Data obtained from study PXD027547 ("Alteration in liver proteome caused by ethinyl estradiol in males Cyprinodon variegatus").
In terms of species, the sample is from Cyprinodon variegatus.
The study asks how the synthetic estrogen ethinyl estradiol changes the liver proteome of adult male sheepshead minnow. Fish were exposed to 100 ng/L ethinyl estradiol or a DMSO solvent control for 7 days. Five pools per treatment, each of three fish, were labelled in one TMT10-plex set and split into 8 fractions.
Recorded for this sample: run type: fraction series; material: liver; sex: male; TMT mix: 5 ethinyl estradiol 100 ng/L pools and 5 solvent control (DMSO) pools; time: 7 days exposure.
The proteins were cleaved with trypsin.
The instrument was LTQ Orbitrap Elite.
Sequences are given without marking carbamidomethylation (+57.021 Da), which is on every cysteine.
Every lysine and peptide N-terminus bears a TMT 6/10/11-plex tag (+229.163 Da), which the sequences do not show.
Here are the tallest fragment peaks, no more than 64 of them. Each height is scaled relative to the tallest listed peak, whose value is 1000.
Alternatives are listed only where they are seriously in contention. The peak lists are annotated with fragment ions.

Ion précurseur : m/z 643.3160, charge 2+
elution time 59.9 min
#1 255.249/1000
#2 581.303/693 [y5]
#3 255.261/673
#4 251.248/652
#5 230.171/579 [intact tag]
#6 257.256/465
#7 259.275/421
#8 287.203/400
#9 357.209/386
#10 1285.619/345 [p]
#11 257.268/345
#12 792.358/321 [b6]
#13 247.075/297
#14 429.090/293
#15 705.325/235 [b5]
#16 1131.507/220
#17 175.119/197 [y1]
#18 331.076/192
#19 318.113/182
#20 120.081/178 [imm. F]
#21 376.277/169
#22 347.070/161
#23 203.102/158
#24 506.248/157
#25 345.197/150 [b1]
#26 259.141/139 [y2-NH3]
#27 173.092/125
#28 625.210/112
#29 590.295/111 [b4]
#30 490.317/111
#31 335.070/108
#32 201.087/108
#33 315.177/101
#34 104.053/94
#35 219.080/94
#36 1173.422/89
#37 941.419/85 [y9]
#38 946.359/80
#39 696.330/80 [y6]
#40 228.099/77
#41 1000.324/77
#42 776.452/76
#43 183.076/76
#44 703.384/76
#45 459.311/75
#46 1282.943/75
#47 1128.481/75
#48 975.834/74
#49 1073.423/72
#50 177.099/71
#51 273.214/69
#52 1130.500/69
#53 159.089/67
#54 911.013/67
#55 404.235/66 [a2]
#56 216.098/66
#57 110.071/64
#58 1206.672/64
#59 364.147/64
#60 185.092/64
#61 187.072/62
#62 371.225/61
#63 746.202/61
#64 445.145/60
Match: DSTGN(deam)SFATR, very high, 99%
PTMs: deamidation on N5
Theoretical neutral mass: 1284.6149 Da
Precursor error: +2.0 ppm
Intensity explained: 26%
From protein: 40S ribosomal protein S4 (A0A3Q2CY09)
Species: Cyprinodon variegatus
Residues whose order the peaks leave open: S2-G4, F7-T9